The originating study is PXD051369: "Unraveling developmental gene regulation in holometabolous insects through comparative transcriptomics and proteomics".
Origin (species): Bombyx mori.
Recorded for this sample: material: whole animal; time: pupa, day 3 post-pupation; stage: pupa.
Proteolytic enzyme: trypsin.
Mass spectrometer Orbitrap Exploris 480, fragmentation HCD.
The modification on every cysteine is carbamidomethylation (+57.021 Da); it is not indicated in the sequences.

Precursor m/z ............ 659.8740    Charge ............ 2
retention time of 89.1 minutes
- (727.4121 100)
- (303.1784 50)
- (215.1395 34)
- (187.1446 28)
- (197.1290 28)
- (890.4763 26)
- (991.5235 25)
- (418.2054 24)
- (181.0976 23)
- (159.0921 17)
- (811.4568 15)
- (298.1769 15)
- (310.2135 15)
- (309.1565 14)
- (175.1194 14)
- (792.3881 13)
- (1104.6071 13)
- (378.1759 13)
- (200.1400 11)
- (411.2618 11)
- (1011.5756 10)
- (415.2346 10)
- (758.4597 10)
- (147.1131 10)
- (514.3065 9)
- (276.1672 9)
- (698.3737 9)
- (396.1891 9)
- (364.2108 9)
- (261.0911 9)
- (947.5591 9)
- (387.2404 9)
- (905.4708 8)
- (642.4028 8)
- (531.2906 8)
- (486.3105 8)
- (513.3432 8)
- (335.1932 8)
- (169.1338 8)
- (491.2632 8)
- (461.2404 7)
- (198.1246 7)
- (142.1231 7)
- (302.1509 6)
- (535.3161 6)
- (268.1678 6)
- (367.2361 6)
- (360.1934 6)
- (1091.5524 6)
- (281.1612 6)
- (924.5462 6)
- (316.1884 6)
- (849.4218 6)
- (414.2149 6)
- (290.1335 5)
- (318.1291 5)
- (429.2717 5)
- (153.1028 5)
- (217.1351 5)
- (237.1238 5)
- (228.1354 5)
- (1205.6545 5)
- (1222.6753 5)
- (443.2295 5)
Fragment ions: {"y1": 175.1194, "a2": 187.1446, "b2-H2O": 197.1290, "b2": 215.1395, "int. TLT-H2O": 298.1769, "y3": 303.1784, "b3-H2O": 310.2135, "int. TLT": 316.1884, "int. YPV": 360.1934, "y7++": 364.2108, "b4-H2O": 411.2618, "y4": 418.2054, "b4": 429.2717, "int. TYPV": 461.2404, "y5": 531.2906, "y7": 727.4121, "y8": 890.4763, "y9": 991.5235, "y10": 1104.6071, "y11": 1205.6545}
Candidates:
1. ITLTYPVIN[+0.9840]GAR, probability 99%
Modifications: deamidation on N9
Monoisotopic mass: 1317.7293 Da
Mass error: +3.2 ppm
Cleavages seen: 9 of 11
Observed mass: 1317.733 Da
Residues the ladder does not order: P6-V7, G10-A11